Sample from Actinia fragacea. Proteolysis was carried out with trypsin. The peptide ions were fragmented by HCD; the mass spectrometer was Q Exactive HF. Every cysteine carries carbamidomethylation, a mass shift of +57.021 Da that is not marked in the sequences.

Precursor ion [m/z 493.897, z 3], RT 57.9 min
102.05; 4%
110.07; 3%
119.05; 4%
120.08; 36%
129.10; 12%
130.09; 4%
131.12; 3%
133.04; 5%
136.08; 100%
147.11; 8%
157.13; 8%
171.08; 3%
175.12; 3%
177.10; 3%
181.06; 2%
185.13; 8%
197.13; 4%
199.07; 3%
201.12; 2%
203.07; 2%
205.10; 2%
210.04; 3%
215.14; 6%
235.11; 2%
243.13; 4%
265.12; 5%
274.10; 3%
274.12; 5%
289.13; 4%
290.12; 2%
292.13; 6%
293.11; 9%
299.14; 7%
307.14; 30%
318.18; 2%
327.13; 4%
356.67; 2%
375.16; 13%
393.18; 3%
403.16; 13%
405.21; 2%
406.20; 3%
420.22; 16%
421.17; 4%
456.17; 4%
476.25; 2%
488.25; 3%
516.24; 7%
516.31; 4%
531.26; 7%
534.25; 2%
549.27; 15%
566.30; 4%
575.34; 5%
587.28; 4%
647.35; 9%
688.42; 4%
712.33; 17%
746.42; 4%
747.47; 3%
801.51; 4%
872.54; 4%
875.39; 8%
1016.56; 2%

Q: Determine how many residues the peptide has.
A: Number of residues: 12.

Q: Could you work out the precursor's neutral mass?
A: 1478.669 Da, the result of (m/z minus 1.00728) times 3.

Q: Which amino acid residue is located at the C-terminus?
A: K = lysine.

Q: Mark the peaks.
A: 147.11 -> y1 | 307.14 -> y2 | 420.22 -> y3 | 549.27 -> y4 | 712.33 -> y5 | 356.67 -> y5²⁺ | 875.39 -> y6 | 274.10 -> b3 | 421.17 -> b4 | 534.25 -> b5 | 129.10 -> y1-H2O | 130.09 -> y1-NH3 | 289.13 -> y2-H2O | 290.12 -> y2-NH3 | 531.26 -> y4-H2O | 199.07 -> b2-H2O | 403.16 -> b4-H2O | 516.24 -> b5-H2O | 587.28 -> b6-H2O | 102.05 -> a1 | 393.18 -> a4 | 157.13 -> internal LA-CO | 177.10 -> internal GF-CO | 185.13 -> internal LA | 205.10 -> internal GF | 215.14 -> internal EI-CO | 235.11 -> internal AY | 243.13 -> internal EI | 265.12 -> internal YE-CO | 274.12 -> internal IC | 292.13 -> internal SGF | 293.11 -> internal YE | 299.14 -> internal YY-CO | 318.18 -> internal GFL | 327.13 -> internal YY | 405.21 -> internal SGFL | 406.20 -> internal YEI | 456.17 -> internal YYE | 120.08 -> Imm-F | 133.04 -> Imm-C(cam) | 136.08 -> Imm-Y

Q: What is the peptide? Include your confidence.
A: ESGFLAYYEICK, probability 0.99

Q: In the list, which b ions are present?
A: b3, b4 and b5.